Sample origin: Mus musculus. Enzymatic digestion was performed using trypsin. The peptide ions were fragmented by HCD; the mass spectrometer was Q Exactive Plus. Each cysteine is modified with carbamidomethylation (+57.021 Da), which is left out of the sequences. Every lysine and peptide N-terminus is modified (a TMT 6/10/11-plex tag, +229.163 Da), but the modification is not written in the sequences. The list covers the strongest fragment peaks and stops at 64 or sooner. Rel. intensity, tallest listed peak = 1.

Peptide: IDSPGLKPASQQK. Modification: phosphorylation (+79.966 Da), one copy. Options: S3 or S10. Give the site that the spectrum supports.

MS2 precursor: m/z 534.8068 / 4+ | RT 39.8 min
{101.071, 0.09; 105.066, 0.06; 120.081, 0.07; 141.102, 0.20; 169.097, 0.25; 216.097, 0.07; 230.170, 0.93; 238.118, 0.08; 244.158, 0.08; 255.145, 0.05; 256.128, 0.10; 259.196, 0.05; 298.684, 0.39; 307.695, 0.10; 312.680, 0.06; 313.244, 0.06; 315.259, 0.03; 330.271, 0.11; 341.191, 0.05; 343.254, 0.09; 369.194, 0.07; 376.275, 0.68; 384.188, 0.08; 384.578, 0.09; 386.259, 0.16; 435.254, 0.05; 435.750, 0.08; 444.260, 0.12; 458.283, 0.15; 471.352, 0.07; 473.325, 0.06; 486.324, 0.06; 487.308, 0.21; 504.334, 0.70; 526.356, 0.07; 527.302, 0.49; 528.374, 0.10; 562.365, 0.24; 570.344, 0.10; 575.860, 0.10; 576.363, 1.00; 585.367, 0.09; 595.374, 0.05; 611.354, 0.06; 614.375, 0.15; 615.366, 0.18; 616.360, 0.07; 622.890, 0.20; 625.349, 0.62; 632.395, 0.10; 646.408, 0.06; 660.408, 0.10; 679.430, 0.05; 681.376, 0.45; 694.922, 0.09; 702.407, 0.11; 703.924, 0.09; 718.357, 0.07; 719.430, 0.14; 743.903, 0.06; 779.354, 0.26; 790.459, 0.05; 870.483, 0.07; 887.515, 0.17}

With the modification at S3, the peptide reads IDS[Phospho]PGLKPASQQK. On the basis of y_7²⁺ at 622.890, b_7²⁺ at 625.349 and b_5 at 779.354, the site that fits is S3, not S10.

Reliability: high
Marked peaks: 101.071 imm. Q, 141.102 PA-CO internal, 169.097 PA internal, 216.097 SQ internal, 230.170 tag ion, 238.118 PAS-H2O internal, 244.158 y_2-NH3²⁺, 256.128 PAS internal, 315.259 a_1, 343.254 b_1, 376.275 y_1, 384.188 PASQ internal, 435.254 y_6-H2O²⁺, 435.750 y_6-NH3²⁺, 444.260 y_6²⁺, 458.283 b_2, 471.352 LK internal, 486.324 y_2-H2O, 487.308 y_2-NH3, 504.334 y_2, 526.356 KPA internal, 527.302 b_3-H3PO4, 528.374 GLK internal, 576.363 b_7-H3PO4²⁺, 614.375 y_7-NH3²⁺, 615.366 y_3-NH3, 622.890 y_7²⁺, 625.349 b_7²⁺, 632.395 y_3, 660.408 b_9-H3PO4²⁺, 679.430 y_8²⁺, 681.376 b_5-H3PO4, 703.924 b_10-H3PO4²⁺, 719.430 y_4, 743.903 b_10-H2O²⁺, 779.354 b_5, 790.459 y_5, 870.483 y_6-NH3, 887.515 y_6